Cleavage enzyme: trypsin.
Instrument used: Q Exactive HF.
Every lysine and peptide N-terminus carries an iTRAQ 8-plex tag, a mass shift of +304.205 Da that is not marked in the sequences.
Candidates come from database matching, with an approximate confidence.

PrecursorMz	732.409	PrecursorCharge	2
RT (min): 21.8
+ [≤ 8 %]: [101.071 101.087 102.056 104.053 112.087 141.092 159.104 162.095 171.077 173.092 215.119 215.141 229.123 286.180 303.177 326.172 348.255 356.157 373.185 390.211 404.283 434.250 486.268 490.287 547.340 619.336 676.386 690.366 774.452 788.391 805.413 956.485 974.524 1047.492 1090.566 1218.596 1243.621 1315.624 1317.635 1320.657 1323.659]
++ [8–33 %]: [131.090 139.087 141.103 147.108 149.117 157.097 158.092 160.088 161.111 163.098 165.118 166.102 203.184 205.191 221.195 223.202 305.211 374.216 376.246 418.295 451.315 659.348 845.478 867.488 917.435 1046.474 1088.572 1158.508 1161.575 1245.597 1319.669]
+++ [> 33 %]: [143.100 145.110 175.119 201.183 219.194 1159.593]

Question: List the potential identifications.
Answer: ANEAASLISQR
Confidence: very strong

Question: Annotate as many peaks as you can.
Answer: 101.071 Imm-Q | 102.056 Imm-E | 112.087 Imm-R-NH3 | 158.092 y1-NH3 | 175.119 y1 | 303.177 y2 | 305.211 intact tag | 348.255 a1 | 373.185 y3-NH3 | 376.246 b1 | 390.211 y3 | 486.268 y4-NH3 | 490.287 b2 | 619.336 b3 | 690.366 b4 | 774.452 y7 | 845.478 y8 | 974.524 y9 | 1088.572 y10
Probably mixed in: IEEELGDQAR/2 at m/z 732.39, with 374.216 y3 | 547.340 b2 | 659.348 y6 | 788.391 y7 | 917.435 y8 | 1046.474 y9